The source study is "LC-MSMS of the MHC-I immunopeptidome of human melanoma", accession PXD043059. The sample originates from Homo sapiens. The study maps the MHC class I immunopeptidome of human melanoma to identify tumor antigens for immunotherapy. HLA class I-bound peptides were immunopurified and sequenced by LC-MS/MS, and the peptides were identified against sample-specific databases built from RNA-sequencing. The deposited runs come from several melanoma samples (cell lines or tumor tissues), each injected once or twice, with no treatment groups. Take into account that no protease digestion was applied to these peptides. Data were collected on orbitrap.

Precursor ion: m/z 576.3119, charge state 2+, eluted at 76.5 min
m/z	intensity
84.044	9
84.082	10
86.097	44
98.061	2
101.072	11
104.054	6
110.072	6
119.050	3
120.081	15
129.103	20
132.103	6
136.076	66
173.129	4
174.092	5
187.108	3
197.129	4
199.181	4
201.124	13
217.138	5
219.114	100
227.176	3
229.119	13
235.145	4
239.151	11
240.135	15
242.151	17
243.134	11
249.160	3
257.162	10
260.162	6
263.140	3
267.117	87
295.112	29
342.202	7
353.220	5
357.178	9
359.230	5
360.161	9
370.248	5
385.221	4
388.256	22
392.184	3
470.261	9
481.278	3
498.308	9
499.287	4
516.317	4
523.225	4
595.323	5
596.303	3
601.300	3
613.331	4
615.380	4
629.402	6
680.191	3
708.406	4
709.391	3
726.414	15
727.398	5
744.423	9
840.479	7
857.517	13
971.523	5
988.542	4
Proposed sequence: YMLDLQKQL (very strong, 99%)
Mods: none
Error: +3.1 ppm
Matched intensity: 66%
Bond coverage: 8 of 8
Measured neutral mass: 1150.609 Da
Explained peaks: [(84.044, "imm. Q-NH3"), (84.082, "imm. K-NH3"), (86.097, "imm. L/I"), (101.072, "imm. Q"), (104.054, "imm. M"), (132.103, "y1"), (136.076, "imm. Y"), (201.124, "int. LD-CO"), (229.119, "int. LD"), (242.151, "y2-H2O"), (243.134, "y2-NH3"), (257.162, "int. QK"), (260.162, "y2"), (267.117, "a2"), (295.112, "b2"), (342.202, "int. LDL"), (357.178, "int. DLQ"), (360.161, "int. MLD"), (370.248, "y3-H2O"), (385.221, "int. QKQ"), (388.256, "y3"), (470.261, "int. LDLQ"), (498.308, "y4-H2O"), (499.287, "y4-NH3"), (516.317, "y4"), (523.225, "b4"), (629.402, "y5"), (726.414, "y6-H2O"), (727.398, "y6-NH3"), (744.423, "y6"), (840.479, "y7-NH3"), (857.517, "y7"), (971.523, "y8-NH3"), (988.542, "y8")]